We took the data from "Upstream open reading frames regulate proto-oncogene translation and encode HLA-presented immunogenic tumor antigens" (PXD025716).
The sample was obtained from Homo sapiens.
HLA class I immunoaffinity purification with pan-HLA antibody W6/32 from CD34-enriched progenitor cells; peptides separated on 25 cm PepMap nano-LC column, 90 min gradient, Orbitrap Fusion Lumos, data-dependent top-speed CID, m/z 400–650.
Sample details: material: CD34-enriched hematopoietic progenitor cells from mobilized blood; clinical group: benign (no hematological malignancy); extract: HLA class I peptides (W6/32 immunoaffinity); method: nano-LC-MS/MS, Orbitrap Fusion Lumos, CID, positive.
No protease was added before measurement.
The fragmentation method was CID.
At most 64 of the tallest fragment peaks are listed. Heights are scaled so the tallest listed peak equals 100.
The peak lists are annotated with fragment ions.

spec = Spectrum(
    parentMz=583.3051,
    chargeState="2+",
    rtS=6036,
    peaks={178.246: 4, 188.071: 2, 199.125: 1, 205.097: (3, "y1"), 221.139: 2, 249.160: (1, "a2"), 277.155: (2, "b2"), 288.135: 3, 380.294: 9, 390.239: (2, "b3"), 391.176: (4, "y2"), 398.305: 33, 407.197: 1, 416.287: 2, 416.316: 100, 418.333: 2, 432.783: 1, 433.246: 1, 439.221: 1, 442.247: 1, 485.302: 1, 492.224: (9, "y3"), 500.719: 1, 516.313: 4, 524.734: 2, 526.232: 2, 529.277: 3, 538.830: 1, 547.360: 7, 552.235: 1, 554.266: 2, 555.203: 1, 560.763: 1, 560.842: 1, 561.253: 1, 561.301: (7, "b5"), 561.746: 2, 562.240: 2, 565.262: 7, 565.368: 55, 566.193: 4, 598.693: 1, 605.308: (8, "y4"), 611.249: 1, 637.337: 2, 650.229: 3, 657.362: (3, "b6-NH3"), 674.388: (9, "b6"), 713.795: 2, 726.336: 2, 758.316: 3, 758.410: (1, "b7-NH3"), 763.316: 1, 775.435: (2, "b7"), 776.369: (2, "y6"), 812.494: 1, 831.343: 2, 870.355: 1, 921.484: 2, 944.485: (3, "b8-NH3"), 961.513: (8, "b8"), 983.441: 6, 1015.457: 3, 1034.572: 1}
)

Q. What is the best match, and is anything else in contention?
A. LYIGNLTWW
P(correct): 99%